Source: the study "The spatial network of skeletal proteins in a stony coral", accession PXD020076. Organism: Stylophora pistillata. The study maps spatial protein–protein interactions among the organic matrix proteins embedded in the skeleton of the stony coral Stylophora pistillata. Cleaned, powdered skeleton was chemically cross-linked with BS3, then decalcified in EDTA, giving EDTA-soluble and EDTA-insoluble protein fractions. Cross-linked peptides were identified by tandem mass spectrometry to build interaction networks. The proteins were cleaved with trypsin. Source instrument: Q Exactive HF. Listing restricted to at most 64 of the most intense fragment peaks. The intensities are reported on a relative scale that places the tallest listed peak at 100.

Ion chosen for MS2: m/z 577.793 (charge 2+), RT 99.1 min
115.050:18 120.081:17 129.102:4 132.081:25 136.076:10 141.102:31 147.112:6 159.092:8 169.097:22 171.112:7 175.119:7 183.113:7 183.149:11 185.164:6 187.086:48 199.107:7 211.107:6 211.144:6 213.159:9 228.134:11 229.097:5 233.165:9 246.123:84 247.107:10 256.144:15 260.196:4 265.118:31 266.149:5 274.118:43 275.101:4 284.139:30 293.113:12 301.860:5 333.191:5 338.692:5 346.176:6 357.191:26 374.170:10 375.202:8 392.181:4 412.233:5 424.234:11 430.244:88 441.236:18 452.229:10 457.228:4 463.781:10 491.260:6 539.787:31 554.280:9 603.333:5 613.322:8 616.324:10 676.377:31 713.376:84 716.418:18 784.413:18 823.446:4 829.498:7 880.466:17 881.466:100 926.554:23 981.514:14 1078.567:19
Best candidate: SWPAPWPWK (near certain, 99%)
Calculated monoisotopic mass: 1153.5709 Da | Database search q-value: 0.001 | From protein: Frizzled-4 (Fzd4, A0A2B4SXW0) | Position in protein: 528-536 | Neutral mass: 1153.571 Da | Residues the ladder does not order: S1-W2
Ions assigned: {"129.10": "y1-H2O", "141.10": "int PA-CO", "147.11": "y1", "159.09": "W immonium", "169.10": "int PA", "246.12": "a2", "256.14": "int WP-CO", "266.15": "int PAP", "274.12": "b2", "284.14": "int WP", "333.19": "y2", "357.19": "y5^2", "412.23": "y3-H2O", "430.24": "y3", "441.24": "y7^2", "452.23": "int WPAP", "616.32": "y4", "713.38": "y5", "784.41": "y6", "881.47": "y7"}